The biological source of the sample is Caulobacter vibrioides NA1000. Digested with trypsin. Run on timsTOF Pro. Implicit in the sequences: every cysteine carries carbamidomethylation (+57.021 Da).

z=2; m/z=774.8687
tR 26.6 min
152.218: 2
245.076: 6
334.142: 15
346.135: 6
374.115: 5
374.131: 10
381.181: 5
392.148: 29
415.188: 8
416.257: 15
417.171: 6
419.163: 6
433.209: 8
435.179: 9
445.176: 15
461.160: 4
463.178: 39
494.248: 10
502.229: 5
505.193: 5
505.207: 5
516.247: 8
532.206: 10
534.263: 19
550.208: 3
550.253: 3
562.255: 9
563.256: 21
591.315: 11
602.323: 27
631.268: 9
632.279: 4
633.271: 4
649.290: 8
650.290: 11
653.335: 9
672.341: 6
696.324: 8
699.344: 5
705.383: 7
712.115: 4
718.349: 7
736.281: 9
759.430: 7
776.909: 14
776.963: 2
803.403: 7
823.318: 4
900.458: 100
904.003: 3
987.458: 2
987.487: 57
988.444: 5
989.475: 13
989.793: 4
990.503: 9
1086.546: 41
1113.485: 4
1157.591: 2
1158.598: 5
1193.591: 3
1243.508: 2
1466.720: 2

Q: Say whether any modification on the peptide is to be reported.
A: No, none to report.

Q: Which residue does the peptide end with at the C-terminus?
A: Arginine (R)

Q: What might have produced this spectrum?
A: EDFAVSPSNGEAVAR, 0.99

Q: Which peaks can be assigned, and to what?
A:
245.08: b2
334.14: int. DFA
374.13: b3-H2O
392.15: b3
416.26: y4
433.21: int. DFAV
445.18: b4-H2O
463.18: b4
494.25: y10(2+)
562.26: b5
602.32: y6
631.27: b6-H2O
649.29: b6
699.34: y7-NH3
803.40: y8
900.46: y9
987.49: y10
1086.55: y11
1157.59: y12

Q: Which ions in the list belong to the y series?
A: y4, y6, y8, y9, y10, y11 and y12.

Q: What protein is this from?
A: Chromosome replication regulator protein HdaA (hdaA, A0A0H3C884), residues 18 to 32.

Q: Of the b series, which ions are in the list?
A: b2, b3, b4, b5 and b6.

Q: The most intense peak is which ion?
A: The annotation at m/z 900.458 is y9, which stands for the last 9 residues (PSNGEAVAR), charge 1+.